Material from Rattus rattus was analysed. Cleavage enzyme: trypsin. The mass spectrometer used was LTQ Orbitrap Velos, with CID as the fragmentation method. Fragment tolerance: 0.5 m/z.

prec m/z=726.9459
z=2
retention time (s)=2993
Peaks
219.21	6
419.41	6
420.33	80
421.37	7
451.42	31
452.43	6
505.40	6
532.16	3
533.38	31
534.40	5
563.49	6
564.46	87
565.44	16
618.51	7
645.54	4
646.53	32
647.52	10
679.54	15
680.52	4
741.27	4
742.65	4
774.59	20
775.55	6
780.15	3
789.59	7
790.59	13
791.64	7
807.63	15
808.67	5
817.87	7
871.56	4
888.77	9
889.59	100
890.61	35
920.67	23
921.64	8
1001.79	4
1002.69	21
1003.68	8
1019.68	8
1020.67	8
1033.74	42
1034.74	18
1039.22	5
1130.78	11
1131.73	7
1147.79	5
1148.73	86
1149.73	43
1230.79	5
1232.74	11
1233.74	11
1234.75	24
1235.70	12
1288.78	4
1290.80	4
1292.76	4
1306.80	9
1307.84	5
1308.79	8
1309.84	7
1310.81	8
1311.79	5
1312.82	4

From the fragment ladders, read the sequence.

The neutral mass calculated from the precursor m/z 726.9459 and charge 2+ is 1451.877 Da.

y series, C-terminal end first, starting from the mass of water plus a proton (19.018):
y1 451.42: +432.40 = K(+304.21)
y2 564.46: +113.04 = L/I
y3 679.54: +115.08 = D
y4 807.63: +128.09 = Q
y5 920.67: +113.04 = L/I
y6 1033.74: +113.07 = L/I
End of the y ladder to MH+: 419.14 = D with the terminal +304.21

b fragments, read from the N-terminus, starting with one proton (1.007):
b1 420.33: +419.32 = D with the terminal +304.21
b2 533.38: +113.05 = L/I
b3 646.53: +113.15 = L/I
b4 774.59: +128.06 = Q
b5 889.59: +115.00 = D
b6 1002.69: +113.10 = L/I
MH+ minus water minus the last b ion: 432.18 = K(+304.21)

Spectrum assigned to [iTRAQ8plex]-DLLQDLK[iTRAQ8plex] (calc. 1451.881 Da). Caveat: nothing in these steps tells L from I.

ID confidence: 0.98
Peak labels:
ion	m/z
b1	420.33
b1 iso1	421.37
y1	451.42
y1 iso1	452.43
a2	505.40
b2	533.38
b2 iso1	534.40
y2	564.46
y2 iso1	565.44
a3	618.51
b3	646.53
b3 iso1	647.52
y3	679.54
y3 iso1	680.52
b4	774.59
b4 iso1	775.55
y4-H2O	789.59
y4-NH3	790.59
y4-NH3 iso1	791.64
y4	807.63
y4 iso1	808.67
b5-H2O	871.56
b5	889.59
b5 iso1	890.61
y5	920.67
y5 iso1	921.64
b6	1002.69
b6 iso1	1003.68
y6	1033.74
y6 iso1	1034.74